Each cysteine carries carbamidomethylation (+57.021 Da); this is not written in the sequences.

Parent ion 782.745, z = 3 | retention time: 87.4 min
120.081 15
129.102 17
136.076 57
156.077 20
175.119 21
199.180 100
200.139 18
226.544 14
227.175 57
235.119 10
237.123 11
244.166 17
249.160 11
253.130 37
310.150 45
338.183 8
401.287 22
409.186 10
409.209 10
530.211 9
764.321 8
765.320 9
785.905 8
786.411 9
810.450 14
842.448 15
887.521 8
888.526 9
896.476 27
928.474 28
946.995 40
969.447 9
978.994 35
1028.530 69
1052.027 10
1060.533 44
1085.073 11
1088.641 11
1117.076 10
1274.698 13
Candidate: ILYTGDIVM[Oxidation]NRVEFYDIIR [probable]
Mods: oxidation on M9
Chemical formula: C107H168N26O31S
Explained intensity: 65%
Bond coverage: 8 of 18
Ions assigned: {"175.12": "y1+", "401.29": "y3+", "785.91": "y12++", "842.45": "y13++", "928.47": "y15++", "978.99": "y16++", "1060.53": "y17++", "1117.08": "y18++", "227.18": "b2+", "810.45": "y13-CH4SO++", "896.48": "y15-CH4SO++", "947.00": "y16-CH4SO++", "1028.53": "y17-CH4SO++", "1085.07": "y18-CH4SO++", "199.18": "a2+", "120.08": "Imm-F", "136.08": "Imm-Y", "786.41": "y12++ 13C"}

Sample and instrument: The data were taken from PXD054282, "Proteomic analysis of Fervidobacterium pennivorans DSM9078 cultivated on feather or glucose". Species: Fervidobacterium pennivorans DSM 9078. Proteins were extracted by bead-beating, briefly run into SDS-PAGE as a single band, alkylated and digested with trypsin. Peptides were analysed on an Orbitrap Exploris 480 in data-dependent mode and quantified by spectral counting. Conditions of this sample: strain: DSM 9078; genome: CP003260. Proteins were proteolysed with trypsin. The measurements were made on Orbitrap Exploris 480.